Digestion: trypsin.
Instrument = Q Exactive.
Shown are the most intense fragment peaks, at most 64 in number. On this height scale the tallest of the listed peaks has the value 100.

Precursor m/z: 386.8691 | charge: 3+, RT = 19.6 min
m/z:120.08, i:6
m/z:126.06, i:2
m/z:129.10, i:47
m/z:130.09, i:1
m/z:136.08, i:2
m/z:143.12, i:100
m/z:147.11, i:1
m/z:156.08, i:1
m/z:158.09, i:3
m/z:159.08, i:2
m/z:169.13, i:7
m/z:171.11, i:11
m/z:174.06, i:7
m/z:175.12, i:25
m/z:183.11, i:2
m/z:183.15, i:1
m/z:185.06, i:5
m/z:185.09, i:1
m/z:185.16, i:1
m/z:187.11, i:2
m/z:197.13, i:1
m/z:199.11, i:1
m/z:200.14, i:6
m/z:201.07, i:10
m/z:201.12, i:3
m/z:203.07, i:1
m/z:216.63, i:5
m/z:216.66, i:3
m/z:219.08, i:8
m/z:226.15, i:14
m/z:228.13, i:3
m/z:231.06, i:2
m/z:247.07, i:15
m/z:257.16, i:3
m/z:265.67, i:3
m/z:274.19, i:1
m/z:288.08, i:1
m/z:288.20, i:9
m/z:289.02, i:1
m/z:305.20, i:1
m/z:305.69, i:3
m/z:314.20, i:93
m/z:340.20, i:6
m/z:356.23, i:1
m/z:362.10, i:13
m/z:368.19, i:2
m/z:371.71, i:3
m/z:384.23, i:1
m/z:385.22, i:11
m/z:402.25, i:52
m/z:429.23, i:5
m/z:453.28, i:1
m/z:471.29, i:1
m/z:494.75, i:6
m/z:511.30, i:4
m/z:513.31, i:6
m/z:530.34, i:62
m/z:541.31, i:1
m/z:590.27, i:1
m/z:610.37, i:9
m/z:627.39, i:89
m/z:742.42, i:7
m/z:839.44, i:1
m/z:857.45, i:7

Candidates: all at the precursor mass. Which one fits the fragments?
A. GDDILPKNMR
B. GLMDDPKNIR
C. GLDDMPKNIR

Select B (GLMDDPKNIR). b and y ions with a match: 2 for A, 13 for B and 9 for C.

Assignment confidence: near certain
Peak labels: a2 143.12, y1-17 158.09, b2 171.11, y1 175.12, internal-NI-28 200.14, internal-DD-28 203.07, internal-MD-28 219.08, internal-PK 226.15, internal-NI 228.13, internal-DD 231.06, internal-MD 247.07, y4-17^2+ 257.16, y4^2+ 265.67, y2 288.20, y5-17^2+ 305.69, y5^2+ 314.20, internal-PKN 340.20, internal-KNI 356.23, internal-MDD 362.10, y6^2+ 371.71, y3-17 385.22, y3 402.25, y7^2+ 429.23, internal-PKNI 453.28, y8^2+ 494.75, y4-17 513.31, y4 530.34, y5-17 610.37, y5 627.39, y6 742.42, y7-18 839.44, y7 857.45